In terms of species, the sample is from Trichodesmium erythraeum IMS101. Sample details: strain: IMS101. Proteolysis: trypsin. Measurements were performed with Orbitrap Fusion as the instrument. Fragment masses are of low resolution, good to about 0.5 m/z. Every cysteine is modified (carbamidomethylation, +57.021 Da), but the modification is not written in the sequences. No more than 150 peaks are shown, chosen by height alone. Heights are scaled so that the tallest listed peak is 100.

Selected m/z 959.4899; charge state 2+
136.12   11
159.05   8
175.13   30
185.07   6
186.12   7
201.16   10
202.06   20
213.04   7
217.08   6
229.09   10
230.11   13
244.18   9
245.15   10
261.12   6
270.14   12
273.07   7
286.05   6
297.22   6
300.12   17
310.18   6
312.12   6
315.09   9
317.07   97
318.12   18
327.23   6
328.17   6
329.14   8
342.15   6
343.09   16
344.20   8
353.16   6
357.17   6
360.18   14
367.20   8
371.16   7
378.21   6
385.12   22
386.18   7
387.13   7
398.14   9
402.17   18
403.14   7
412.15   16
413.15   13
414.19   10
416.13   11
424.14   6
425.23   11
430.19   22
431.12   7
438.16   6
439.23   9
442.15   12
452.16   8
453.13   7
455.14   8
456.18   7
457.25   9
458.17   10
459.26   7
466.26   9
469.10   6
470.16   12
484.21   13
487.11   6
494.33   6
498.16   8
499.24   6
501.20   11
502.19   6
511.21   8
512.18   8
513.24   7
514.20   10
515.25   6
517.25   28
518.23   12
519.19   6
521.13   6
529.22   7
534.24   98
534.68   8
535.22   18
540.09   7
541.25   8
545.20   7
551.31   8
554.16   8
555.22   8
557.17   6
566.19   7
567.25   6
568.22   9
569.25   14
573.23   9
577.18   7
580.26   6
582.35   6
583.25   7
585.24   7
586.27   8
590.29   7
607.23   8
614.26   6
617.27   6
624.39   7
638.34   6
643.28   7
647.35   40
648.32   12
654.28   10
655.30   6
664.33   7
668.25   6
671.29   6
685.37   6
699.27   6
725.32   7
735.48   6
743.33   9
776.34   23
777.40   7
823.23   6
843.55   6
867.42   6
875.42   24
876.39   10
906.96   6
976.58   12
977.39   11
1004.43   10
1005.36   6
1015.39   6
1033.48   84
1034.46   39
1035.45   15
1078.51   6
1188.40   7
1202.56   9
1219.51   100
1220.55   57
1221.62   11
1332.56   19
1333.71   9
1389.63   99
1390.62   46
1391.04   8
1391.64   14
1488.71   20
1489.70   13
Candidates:
- SNDLVGLWGTVEIPFDR (almost certain)
Formula: C87H132N22O27
Precursor mass error: +1.1 ppm
Share of listed intensity explained: 54%
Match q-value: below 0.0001
Source protein: NfeD-like C-terminal domain-containing protein (Tery_0316, Q119N3)
Measured neutral mass: 1916.965 Da
Labelled peaks: 1219.51 is y10, 1389.63 is y12, 534.24 is y4, 317.07 is b3, 1033.48 is y9, 1220.55 is y10+i, 1390.62 is y12+i, 647.35 is y5, 1034.46 is y9+i, 175.13 is y1, 517.25 is y9(2+) or y4-NH3, 875.42 is y7, 776.34 is y6, 430.19 is b4, 1488.71 is y13, 202.06 is b2, 1332.56 is y11, 402.17 is a4, 300.12 is b3-NH3, 412.15 is b4-H2O, 569.25 is b6-NH3, 1489.70 is y13+i, 976.58 is y8, 648.32 is y5+i, 501.20 is a5, 876.39 is y7+i, 1333.71 is y11+i, 1202.56 is y10-NH3, 568.22 is b6-H2O, 511.21 is b5-H2O, 586.27 is b6, 159.05 is immonium W, 431.12 is b4+i, 529.22 is b5, 273.07 is y2-NH3, 777.40 is y6+i, 671.29 is a7, 867.42 is b8-H2O, 699.27 is b7, 185.07 is b2-NH3